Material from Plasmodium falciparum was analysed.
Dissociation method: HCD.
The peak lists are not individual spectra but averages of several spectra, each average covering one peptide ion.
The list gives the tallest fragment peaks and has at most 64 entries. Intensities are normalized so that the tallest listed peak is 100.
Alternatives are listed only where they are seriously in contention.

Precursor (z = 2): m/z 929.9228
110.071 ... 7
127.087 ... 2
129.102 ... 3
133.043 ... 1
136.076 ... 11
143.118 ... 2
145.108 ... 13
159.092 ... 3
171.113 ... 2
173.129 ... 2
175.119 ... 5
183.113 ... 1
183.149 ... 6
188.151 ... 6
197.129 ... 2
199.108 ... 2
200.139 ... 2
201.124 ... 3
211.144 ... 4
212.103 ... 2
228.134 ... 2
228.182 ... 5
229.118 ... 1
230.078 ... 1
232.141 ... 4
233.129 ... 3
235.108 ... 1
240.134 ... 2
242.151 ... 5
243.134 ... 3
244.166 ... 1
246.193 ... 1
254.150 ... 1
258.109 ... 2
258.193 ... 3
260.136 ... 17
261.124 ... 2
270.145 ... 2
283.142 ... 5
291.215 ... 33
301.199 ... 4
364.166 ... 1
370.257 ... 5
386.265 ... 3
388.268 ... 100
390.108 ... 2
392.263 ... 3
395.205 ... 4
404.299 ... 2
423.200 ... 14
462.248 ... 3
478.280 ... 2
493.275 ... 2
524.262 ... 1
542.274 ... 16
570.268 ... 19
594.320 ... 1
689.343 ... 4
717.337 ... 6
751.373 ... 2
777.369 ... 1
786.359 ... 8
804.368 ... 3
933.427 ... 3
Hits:
* (+144.10)-DYFFSFMC(+57.02)NDPK(+144.10) | 99%
Chemical formula: C80[13C]6H119N17[15N]2O23S2
Calculated mass: 1857.8310 Da
Order taken from the database: F6-M7, C8-D10
Fragment annotation:
110.071 ... 7 = none
127.087 ... 2 = none
129.102 ... 3 = none
133.043 ... 1 = immonium C(cam)
136.076 ... 11 = immonium Y
143.118 ... 2 = none
145.108 ... 13 = tag ion
159.092 ... 3 = none
171.113 ... 2 = none
173.129 ... 2 = none
175.119 ... 5 = none
183.113 ... 1 = none
183.149 ... 6 = none
188.151 ... 6 = none
197.129 ... 2 = none
199.108 ... 2 = none
200.139 ... 2 = none
201.124 ... 3 = none
211.144 ... 4 = none
212.103 ... 2 = none
228.134 ... 2 = none
228.182 ... 5 = none
229.118 ... 1 = none
230.078 ... 1 = internal ND
232.141 ... 4 = a1+
233.129 ... 3 = none
235.108 ... 1 = internal FS
240.134 ... 2 = none
242.151 ... 5 = none
243.134 ... 3 = none
244.166 ... 1 = none
246.193 ... 1 = none
254.150 ... 1 = none
258.109 ... 2 = none
258.193 ... 3 = none
260.136 ... 17 = b1+
261.124 ... 2 = none
270.145 ... 2 = none
283.142 ... 5 = none
291.215 ... 33 = y1+
301.199 ... 4 = none
364.166 ... 1 = none
370.257 ... 5 = y2-H2O+
386.265 ... 3 = none
388.268 ... 100 = y2+
390.108 ... 2 = internal C(+57.02)ND
392.263 ... 3 = none
395.205 ... 4 = a2+
404.299 ... 2 = none
423.200 ... 14 = b2+
462.248 ... 3 = none
478.280 ... 2 = none
493.275 ... 2 = none
524.262 ... 1 = none
542.274 ... 16 = a3+
570.268 ... 19 = b3+
594.320 ... 1 = none
689.343 ... 4 = a4+
717.337 ... 6 = b4+
751.373 ... 2 = none
777.369 ... 1 = y5+
786.359 ... 8 = b5-H2O+
804.368 ... 3 = b5+
933.427 ... 3 = b6-H2O+